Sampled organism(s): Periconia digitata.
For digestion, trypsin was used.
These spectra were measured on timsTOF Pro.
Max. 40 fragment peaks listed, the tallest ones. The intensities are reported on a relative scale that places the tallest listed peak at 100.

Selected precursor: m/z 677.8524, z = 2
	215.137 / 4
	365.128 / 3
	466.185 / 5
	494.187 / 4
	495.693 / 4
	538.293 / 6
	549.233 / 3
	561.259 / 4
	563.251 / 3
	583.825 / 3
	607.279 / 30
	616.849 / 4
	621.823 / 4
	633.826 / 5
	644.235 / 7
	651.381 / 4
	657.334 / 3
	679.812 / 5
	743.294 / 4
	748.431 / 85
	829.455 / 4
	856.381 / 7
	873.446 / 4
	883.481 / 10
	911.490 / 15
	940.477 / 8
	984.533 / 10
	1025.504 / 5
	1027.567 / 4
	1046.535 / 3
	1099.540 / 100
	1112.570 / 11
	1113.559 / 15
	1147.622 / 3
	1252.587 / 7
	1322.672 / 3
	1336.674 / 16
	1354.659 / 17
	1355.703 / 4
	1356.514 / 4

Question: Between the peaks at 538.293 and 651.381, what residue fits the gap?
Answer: Here the gap is 113.088, a match for leucine or isoleucine (L/I) with its residue mass of 113.084.

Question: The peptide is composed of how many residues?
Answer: 11 residues in total.

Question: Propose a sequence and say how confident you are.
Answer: IESNYPLSYIR (0.99)

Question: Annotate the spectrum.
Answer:
- a2, 215.137
- internal-ESNY, 494.187
- y4, 538.293
- b5, 607.279
- y5, 651.381
- y6, 748.431
- y7, 911.490
- y9, 1112.570